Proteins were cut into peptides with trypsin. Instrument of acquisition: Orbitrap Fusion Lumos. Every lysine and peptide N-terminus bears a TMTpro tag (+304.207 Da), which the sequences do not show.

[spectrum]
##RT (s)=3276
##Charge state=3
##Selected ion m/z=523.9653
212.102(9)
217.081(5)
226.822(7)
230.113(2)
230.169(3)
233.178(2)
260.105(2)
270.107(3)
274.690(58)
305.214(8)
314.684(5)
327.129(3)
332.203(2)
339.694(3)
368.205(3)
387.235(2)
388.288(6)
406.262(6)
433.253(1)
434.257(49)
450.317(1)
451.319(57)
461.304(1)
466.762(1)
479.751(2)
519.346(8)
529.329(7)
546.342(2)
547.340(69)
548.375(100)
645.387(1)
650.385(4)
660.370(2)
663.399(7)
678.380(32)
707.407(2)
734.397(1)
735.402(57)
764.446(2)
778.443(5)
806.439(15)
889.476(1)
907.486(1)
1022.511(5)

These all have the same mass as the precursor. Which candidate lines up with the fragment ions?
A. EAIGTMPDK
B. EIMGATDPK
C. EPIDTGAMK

EIMGATDPK, option B. Series b and y, matched ions: 5 for A, 13 for B and 2 for C.

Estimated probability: 0.99
Peak labels: y_1 451.319, y_2 548.375, y_2(2+) 274.690, y_3 663.399, y_3(2+) 332.203, y_4 764.446, b_1 434.257, b_2 547.340, b_3 678.380, b_4 735.402, b_5 806.439, b_6 907.486, b_7 1022.511, y_3-18 645.387, b_2-18 529.329, b_3-18 660.370, b_6-18 889.476, a_1 406.262, a_2 519.346, a_3 650.385, a_4 707.407, a_5 778.443, int. GAT-18 212.102, int. TD 217.081, int. GAT 230.113, int. MGA 260.105, whole tag 305.214